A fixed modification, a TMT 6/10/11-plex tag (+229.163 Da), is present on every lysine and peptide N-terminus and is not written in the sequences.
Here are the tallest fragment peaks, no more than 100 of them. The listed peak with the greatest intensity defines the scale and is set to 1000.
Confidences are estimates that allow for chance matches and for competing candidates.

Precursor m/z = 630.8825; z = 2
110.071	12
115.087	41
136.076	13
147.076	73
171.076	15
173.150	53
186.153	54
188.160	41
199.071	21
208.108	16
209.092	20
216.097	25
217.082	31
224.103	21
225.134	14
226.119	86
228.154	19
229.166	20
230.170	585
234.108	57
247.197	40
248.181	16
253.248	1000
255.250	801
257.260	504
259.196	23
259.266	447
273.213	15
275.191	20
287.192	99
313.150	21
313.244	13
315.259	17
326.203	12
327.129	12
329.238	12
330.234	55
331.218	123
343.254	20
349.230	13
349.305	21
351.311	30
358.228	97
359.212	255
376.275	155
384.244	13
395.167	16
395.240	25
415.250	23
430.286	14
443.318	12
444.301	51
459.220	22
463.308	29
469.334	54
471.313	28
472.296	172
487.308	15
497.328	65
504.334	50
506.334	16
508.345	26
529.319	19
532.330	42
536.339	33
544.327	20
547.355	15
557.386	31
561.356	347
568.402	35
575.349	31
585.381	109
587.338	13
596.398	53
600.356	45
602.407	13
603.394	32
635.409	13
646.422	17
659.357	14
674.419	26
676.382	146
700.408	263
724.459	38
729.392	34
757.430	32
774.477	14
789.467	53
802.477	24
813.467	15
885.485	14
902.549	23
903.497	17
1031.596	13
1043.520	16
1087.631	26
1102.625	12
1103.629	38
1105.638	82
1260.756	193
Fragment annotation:
m/z 230.170: intact tag
m/z 561.356: y3
m/z 700.408: b4
m/z 359.212: b1
m/z 1260.756: prec
m/z 472.296: b2
m/z 376.275: y1
m/z 676.382: y4
m/z 331.218: a1
m/z 585.381: b3
m/z 789.467: y5
m/z 444.301: a2
m/z 504.334: y2
m/z 757.430: b5
m/z 557.386: a3
m/z 395.240: y5^2+
m/z 902.549: y6
m/z 544.327: y3-NH3
m/z 487.308: y2-NH3
m/z 885.485: b6
m/z 659.357: y4-NH3
Interpretation: ELLN[Deamidated]GQK (confident)
Chemical formula: C50[13C]8H99N11[15N]2O17 | Intensity explained: 35% | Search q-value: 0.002

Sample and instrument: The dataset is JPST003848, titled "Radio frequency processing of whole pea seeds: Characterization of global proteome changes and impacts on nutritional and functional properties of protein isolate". Organism: Lathyrus oleraceus subsp. oleraceus. Proteins were subjected to digestion with trypsin. Mass spectrometer: Q Exactive.